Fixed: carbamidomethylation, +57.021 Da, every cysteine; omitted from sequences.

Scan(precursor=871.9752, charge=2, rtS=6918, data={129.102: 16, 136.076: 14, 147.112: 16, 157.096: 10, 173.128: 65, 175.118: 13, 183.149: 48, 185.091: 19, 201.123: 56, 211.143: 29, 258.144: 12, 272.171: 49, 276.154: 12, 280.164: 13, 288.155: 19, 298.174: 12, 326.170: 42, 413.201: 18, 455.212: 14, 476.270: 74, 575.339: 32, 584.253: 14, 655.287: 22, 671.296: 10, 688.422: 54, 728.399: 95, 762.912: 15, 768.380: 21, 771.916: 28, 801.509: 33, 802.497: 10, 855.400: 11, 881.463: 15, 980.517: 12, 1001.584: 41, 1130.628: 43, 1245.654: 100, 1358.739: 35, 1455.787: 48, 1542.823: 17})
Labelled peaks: 1245.654 = y11, 728.399 = y13^2, 476.270 = y4, 173.128 = a2, 201.123 = b2, 688.422 = y6, 183.149 = int(PL-CO), 1455.787 = y13, 1130.628 = y10, 326.170 = int(PLD), 1001.584 = y9, 1358.739 = y12, 801.509 = y7, 575.339 = y5, 211.143 = int(PL), 771.916 = y14^2, 288.155 = b3, 185.091 = int(SP), 413.201 = int(SPLD), 1542.823 = y14, 129.102 = y1-H2O, 147.112 = y1, 762.912 = y14-H2O^2, 455.212 = int(PLDE), 584.253 = int(PLDEE), 280.164 = int(LSP-H2O), 258.144 = y2-H2O, 276.154 = y2, 298.174 = int(LSP), 157.096 = int(SP-CO)
Match: SLSPLDEEAILVSLEK, very high
PTMs: none | Intensity explained: 85% | Bond coverage: 12 of 15 | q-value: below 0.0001 | Protein match: Acetoin dehydrogenase E1 component TPP-dependent subunit beta (BATR1942_01645, A0ABM5LTX2) | Residues: 250-265 | Stretches of unproven order: S1-L2, E8-A9, S13-L14

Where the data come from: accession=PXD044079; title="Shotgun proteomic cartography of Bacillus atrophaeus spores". The biological material was derived from Bacillus atrophaeus ATCC 9372. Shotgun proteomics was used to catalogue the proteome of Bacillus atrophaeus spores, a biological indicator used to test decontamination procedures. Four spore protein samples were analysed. Peptides were produced with trypsin as the protease. MS used: Q Exactive HF.